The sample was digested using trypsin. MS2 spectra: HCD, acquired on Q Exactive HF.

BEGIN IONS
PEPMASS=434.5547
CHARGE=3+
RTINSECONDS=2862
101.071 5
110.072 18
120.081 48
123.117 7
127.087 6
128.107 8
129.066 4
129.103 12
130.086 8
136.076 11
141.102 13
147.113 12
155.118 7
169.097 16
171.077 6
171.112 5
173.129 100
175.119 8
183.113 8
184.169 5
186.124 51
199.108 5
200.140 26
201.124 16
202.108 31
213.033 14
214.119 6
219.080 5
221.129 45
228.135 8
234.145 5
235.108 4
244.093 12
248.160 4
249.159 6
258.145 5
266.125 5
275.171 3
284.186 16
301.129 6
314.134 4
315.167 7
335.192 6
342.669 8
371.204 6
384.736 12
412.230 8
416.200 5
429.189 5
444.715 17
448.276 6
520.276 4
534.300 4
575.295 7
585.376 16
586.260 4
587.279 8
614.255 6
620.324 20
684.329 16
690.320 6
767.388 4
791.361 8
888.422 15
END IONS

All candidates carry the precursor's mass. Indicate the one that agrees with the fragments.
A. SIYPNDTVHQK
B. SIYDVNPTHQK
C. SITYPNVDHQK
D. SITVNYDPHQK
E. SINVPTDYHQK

E, namely SINVPTDYHQK.

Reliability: high
Fragment ions: 101.07 is immonium Q, 110.07 is immonium H, 129.10 is y1-H2O, 130.09 is y1-NH3, 136.08 is immonium Y, 147.11 is y1, 173.13 is a2, 183.11 is b2-H2O, 201.12 is b2, 258.15 is y2-NH3, 275.17 is y2, 314.13 is PTD internal, 315.17 is b3, 412.23 is y3, 429.19 is YHQ internal, 444.72 is y7++, 575.30 is y4, 614.26 is PTDYH internal, 690.32 is y5, 888.42 is y7